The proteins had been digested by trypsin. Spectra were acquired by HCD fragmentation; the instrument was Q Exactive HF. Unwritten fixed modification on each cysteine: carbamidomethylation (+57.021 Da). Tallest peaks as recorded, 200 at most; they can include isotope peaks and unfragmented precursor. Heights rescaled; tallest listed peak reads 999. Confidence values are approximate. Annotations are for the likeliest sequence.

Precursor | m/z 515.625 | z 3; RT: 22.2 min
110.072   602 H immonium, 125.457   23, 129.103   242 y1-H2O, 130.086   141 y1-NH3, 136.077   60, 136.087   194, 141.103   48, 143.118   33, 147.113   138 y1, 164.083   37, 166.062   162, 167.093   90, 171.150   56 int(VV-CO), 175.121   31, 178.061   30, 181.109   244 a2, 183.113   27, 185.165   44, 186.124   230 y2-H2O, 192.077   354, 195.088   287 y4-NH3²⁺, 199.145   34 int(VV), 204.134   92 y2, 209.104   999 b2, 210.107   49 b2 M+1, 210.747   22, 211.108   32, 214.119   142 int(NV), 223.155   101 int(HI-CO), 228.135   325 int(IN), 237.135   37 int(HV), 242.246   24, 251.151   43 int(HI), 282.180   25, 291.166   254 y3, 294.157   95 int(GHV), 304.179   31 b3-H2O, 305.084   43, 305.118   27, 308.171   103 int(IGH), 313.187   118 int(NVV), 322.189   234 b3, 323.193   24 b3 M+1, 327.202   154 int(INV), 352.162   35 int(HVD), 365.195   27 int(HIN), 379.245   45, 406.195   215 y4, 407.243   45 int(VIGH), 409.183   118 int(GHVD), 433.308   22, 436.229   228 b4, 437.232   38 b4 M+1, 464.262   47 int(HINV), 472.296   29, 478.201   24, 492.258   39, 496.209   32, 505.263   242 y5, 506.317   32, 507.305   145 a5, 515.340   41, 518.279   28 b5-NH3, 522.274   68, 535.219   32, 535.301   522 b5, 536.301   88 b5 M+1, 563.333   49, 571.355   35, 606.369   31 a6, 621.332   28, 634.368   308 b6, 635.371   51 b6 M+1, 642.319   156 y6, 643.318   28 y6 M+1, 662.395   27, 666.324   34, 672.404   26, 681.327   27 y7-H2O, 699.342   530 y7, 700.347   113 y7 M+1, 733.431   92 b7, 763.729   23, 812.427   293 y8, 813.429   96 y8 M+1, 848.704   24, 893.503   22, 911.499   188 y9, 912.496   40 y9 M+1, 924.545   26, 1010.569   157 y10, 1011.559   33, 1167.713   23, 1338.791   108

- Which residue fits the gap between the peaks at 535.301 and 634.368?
  Gap: 99.067 | Match: valine (V) | Residue mass: 99.068

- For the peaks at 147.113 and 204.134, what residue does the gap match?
  The separation is 57.021, consistent with glycine (G) at residue mass 57.021.

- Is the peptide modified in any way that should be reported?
  No, there is none to report.

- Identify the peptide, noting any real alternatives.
    AHINVVVIGHVDSGK, near certain

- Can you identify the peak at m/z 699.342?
  m/z 699.342 = y7; the last 7 residues (GHVDSGK), charge 1+.

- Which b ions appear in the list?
  b2, b3, b4, b5, b6 and b7.